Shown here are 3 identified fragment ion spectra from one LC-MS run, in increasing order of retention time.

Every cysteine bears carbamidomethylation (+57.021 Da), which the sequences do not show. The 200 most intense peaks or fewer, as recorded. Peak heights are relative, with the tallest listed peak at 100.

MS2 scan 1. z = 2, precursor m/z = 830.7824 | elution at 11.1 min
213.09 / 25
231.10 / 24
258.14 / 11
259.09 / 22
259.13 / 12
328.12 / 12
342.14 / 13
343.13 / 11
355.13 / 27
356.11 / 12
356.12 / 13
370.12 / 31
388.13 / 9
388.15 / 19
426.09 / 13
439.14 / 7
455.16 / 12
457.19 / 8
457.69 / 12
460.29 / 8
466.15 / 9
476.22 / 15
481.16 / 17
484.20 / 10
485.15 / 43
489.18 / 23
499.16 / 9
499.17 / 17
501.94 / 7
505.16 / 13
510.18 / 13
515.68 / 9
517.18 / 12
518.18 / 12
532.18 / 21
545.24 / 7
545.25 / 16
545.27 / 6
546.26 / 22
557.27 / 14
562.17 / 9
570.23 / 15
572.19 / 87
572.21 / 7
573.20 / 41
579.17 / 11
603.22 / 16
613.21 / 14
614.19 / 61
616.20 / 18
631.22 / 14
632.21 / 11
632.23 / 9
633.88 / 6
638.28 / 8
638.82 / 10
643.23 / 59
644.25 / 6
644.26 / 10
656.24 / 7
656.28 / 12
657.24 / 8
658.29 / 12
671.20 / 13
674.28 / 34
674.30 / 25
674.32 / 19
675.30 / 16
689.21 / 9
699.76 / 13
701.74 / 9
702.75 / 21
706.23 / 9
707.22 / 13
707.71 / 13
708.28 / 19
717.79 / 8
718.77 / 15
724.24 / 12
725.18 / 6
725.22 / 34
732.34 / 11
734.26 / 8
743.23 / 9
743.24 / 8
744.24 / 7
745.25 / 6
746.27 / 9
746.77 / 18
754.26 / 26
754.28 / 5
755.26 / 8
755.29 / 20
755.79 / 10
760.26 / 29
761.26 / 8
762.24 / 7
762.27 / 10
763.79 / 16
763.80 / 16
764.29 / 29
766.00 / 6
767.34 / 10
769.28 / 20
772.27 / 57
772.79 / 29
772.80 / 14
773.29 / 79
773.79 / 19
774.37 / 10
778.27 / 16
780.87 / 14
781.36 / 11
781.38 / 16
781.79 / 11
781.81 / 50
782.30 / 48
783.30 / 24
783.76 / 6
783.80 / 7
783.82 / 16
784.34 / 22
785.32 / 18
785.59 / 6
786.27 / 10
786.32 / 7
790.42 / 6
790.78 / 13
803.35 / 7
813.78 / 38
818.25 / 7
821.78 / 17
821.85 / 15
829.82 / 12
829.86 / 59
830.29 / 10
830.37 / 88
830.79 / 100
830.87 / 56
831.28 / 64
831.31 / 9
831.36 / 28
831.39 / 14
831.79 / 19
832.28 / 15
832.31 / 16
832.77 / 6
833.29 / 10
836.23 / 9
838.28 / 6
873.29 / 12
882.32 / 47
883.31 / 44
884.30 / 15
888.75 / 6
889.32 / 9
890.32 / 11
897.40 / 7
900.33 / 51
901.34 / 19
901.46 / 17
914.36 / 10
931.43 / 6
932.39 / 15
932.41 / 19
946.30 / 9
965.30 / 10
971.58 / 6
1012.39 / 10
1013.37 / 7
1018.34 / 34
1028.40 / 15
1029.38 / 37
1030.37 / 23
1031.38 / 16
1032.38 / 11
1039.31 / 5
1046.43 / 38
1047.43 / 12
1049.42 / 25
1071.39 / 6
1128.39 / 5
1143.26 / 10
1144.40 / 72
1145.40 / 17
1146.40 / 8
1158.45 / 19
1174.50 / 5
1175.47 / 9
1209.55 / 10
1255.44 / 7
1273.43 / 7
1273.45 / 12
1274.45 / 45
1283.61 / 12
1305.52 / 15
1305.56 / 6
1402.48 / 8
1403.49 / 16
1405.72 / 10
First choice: EEEEDEQEAS(+79.97)EEK
Confidence: 0.99
Elemental formula: C61H94N15O37P
Error: -10.2 ppm
From protein: Protein Z-dependent protease inhibitor (SERPINA10, Q9UK55)
Order not fixed by the main ion series: S10-K13
Fragment assignments: precursor++ (830.79), y4 (572.19), y9 (1144.40), b5-H2O (614.19), y5 (643.23), y6 (772.27), y7 (900.33), precursor-H3PO4++ (781.81), y7-H2O (882.32), y7-NH3 (883.31), y4 M+1 (573.20), y9-H3PO4 (1046.43), y8 (1029.38), b8 (1018.34), b3-H2O (370.12), y6-H2O (754.26), y6-H3PO4 (674.30), a2 (231.10), a4 (489.18), b2 (259.09), y9 M+1 (1145.40), b4-H2O (499.17), precursor-H2O++ (821.78), y6-H3PO4 M+1 (675.30), y5-H3PO4 (545.25), y7-NH3 M+1 (884.30), int. S(+79.97)EE (426.09), y10 (1273.45), y9-H3PO4 M+1 (1047.43), y2-NH3 (259.13), b4 (517.18), y2-H2O (258.14), y11++ (701.74), b7 (889.32), y10-H3PO4 (1175.47), b3 (388.13), b6-H2O (743.23), y11 (1402.48), y6-H2O M+1 (755.26), y9 M+2 (1146.40), y10-H2O (1255.44), b6-H2O M+1 (744.24), b9-H2O (1071.39)

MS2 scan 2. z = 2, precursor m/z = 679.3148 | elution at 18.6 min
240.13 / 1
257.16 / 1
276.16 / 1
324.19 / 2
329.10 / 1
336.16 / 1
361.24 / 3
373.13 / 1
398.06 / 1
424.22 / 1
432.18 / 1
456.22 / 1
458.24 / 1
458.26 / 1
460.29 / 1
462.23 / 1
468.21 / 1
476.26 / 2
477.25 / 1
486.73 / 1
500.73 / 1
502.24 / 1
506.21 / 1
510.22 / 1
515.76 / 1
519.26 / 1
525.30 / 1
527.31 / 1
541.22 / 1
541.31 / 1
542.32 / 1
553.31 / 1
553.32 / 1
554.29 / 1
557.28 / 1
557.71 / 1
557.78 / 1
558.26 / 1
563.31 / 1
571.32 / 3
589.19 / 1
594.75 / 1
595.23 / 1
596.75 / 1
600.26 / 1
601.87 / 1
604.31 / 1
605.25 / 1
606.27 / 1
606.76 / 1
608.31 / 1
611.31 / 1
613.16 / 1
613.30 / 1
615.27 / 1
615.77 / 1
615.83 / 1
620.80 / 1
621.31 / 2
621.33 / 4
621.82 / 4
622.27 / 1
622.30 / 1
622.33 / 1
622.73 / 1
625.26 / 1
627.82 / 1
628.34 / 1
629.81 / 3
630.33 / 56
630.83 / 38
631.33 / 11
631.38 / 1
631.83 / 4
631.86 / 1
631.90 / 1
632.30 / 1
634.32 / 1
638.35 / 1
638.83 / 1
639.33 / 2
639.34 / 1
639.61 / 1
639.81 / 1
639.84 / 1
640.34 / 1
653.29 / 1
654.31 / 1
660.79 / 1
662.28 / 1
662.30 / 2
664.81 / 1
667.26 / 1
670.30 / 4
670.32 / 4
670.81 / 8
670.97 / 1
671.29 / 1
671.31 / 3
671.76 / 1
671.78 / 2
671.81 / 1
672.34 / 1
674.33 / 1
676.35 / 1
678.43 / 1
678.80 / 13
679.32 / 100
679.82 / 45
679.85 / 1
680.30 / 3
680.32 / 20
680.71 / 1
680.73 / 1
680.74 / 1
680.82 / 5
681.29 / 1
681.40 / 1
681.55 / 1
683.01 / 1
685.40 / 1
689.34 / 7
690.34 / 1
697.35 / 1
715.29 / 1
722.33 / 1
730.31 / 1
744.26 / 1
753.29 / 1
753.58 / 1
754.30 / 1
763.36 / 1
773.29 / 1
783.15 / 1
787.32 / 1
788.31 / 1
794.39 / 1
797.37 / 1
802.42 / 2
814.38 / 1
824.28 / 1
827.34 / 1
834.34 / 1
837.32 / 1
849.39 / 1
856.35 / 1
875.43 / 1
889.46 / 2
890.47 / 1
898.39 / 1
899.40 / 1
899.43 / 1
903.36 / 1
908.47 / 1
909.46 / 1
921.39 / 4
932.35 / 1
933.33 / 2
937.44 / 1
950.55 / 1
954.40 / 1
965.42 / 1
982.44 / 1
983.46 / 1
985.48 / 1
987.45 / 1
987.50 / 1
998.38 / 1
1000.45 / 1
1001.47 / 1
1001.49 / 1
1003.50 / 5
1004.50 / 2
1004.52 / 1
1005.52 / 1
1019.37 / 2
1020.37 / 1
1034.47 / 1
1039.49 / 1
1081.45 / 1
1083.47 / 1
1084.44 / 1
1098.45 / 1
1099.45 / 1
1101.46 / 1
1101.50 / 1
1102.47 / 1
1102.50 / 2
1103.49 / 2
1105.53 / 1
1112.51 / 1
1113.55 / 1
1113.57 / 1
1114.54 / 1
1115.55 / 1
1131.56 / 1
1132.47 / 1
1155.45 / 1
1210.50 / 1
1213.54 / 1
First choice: KQNSLGS(+79.97)SDTLK
Confidence: 0.85
Lower-ranked matches: KQNSLGSS(+79.97)DTLK [0.10]
Elemental formula: C52H93N16O24P
Error: -10.0 ppm
From protein: Lysosomal-trafficking regulator (LYST, Q99698)
Order not fixed by the main ion series: none
Fragment assignments under the best match: precursor-H3PO4++ (630.33), precursor-H3PO4++ M+1 (630.83), precursor-H3PO4++ M+2 (631.33), precursor-NH3++ (670.81), y7-H3PO4 (689.34), y10-H3PO4 (1003.50), precursor-H3PO4++ M+3 (631.83), precursor-H2O++ (670.32), y3 (361.24), b5 (571.32), precursor-NH3++ M+1 (671.31), y8-H3PO4 (802.42), y10 M+2 (1103.49), y10-H3PO4 M+1 (1004.50), y4 (476.26), y10 M+1 (1102.50), y9-H3PO4 (889.46), y9 (987.45), y11-H3PO4 (1131.56), y10 (1101.50), b10 M+1 (1099.45), b11-H3PO4 (1113.55), y10-NH3 (1084.44), y7-H3PO4 M+1 (690.34), y9-H3PO4 M+1 (890.47), b7-H3PO4 (697.35), b6 (628.34), y7 (787.32), b10 (1098.45), y5 (563.31), y11++ (615.27), b9-H3PO4 (899.43), b11-H3PO4++ (557.28), b11++ (606.27), y11-NH3++ (606.76), b10-NH3++ (541.22), b5-H2O (553.31), y4-H2O (458.26), b4 (458.24), b5-NH3 (554.29), precursor-NH3++ M+2 (671.81), b2 (257.16), b6-NH3 (611.31), y10-H2O (1083.47), y6 (730.31)

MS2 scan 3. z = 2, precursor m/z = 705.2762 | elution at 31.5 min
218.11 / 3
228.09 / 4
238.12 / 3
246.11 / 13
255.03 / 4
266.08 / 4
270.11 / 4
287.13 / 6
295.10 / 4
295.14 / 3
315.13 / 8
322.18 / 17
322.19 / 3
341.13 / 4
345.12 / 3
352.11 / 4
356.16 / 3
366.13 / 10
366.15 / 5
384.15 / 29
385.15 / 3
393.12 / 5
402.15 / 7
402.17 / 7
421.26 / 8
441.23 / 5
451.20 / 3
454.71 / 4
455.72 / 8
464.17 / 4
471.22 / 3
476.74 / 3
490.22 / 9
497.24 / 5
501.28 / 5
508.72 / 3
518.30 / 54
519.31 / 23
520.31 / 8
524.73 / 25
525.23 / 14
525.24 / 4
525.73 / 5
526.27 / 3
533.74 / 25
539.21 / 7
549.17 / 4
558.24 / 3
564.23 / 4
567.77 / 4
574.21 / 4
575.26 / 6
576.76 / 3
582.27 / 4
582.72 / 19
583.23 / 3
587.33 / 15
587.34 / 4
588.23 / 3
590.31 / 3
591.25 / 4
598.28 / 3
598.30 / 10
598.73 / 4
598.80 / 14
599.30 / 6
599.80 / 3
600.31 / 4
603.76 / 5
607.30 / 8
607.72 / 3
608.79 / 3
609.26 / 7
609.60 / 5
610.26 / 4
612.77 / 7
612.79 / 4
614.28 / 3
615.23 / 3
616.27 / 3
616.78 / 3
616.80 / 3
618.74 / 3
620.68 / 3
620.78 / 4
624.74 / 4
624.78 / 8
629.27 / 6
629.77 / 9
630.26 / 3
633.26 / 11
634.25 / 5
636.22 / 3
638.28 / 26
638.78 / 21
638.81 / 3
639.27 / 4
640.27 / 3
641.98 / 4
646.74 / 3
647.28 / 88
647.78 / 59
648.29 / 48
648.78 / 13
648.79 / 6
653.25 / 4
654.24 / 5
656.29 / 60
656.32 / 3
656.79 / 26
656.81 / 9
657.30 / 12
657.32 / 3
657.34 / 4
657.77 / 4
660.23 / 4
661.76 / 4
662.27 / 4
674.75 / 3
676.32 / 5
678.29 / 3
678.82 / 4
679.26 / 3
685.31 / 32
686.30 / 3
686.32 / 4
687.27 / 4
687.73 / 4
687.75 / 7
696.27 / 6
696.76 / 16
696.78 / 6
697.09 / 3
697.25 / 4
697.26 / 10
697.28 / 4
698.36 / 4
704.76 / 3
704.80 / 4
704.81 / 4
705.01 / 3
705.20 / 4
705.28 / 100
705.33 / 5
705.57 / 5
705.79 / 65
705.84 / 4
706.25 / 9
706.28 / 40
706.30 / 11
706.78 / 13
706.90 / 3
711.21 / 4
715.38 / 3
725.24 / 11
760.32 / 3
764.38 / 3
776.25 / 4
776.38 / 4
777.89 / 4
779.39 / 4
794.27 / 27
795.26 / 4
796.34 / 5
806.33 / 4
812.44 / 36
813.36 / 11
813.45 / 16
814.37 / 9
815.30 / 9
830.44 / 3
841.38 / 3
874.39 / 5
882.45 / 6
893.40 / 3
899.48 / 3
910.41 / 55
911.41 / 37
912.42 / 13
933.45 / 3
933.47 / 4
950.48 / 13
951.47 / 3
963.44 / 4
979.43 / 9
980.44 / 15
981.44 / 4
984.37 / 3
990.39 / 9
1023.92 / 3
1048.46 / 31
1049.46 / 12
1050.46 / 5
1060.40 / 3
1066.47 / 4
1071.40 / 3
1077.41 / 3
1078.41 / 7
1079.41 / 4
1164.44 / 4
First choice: SGTSS(+79.97)PQS(+79.97)PVFR
Confidence: 0.99
Elemental formula: C53H86N16O25P2
Error: -3.3 ppm
From protein: Actin filament-associated protein 1 (AFAP1, Q8N556)
Order not fixed by the main ion series: F11-R12
Fragment assignments: precursor++ (705.28), precursor-H3PO4++ (656.29), y7 (910.41), y4 (518.30), y7 M+1 (911.41), y7-H3PO4 (812.44), y5 (685.31), b8-H3PO4 (794.27), precursor-H3PO4++ M+1 (656.79), y9-H3PO4++ (533.74), y4 M+1 (519.31), y9++ (582.72), y2 (322.18), precursor-NH3++ (696.76), y7-H3PO4 M+1 (813.45), y5-H3PO4 (587.33), y7 M+2 (912.42), b3 (246.11), precursor-H3PO4++ M+2 (657.30), y10++ (633.26), b7 (725.24), y6 (813.36), y8-H3PO4 (979.43), y8-H3PO4++ (490.22), y6 M+1 (814.37), b10-H3PO4 (990.39), y7++ (455.72), y4 M+2 (520.31), y3 (421.26), b4-H2O (315.13), y11-H3PO4++ (612.77), b5-H3PO4 (402.17), y8++ (539.21), precursor-H2O++ M+1 (696.78), precursor-H2O++ (696.27), y6-NH3 (796.34), y4-NH3 (501.28), y5 M+1 (686.32), b3-H2O (228.09), y9-H3PO4 (1066.47), y11++ (661.76), y9 (1164.44), y11-NH3++ (653.25), y11++ M+1 (662.27), y9-NH3++ (574.21), y10-NH3++ (624.74), y6-H3PO4 (715.38), y8-NH3 (1060.40), a3 (218.11), y7-NH3 (893.40), y8 (1077.41)

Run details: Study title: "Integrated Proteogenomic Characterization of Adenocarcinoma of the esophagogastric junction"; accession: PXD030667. The specimen is from Homo sapiens. The peptides come from proteins digested with trypsin. Acquisition instrument: autoflex.